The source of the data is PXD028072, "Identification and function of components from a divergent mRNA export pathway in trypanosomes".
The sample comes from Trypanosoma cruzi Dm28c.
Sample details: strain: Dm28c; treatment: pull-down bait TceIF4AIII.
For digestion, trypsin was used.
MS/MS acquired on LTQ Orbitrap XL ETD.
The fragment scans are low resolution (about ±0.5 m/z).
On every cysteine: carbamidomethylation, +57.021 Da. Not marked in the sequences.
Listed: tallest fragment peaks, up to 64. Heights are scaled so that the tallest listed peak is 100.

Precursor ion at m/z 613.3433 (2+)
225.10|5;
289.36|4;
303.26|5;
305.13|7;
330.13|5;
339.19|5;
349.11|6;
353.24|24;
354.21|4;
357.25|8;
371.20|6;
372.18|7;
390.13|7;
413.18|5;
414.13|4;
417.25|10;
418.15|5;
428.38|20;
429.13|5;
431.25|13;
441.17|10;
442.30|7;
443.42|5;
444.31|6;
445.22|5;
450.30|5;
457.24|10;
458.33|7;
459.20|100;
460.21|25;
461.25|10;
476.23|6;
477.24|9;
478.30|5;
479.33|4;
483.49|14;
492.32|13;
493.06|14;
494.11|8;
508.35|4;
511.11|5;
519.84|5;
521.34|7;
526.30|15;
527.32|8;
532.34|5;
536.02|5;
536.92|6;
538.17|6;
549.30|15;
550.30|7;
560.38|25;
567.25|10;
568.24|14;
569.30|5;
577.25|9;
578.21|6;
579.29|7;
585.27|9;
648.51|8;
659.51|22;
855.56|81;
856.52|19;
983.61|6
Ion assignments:
* 225.10 = b2-H2O
* 289.36 = y3
* 353.24 = b3-H2O
* 371.20 = b3
* 428.38 = y9^2+
* 431.25 = y5
* 450.30 = b4-H2O
* 483.49 = y10-H2O^2+
* 492.32 = y10^2+
* 549.30 = b5-H2O
* 560.38 = y6
* 567.25 = b5
* 648.51 = b6-H2O
* 659.51 = y7
* 855.56 = y9
* 856.52 = y9 isotope
* 983.61 = y10
ID: EIQPVVEAAAAK
ID confidence: near certain, 99%
Molecular formula: C54H92N14O18
Mass error: +0.5 ppm
Intensity explained: 40%
Cleavages seen: 6 of 11
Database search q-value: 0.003
Source protein: 6-phosphogluconate dehydrogenase, decarboxylating (TCDM_00158, V5C2V4)
Species: Trypanosoma cruzi
Order taken from the database: E1-I2, P4-V5, A10-K12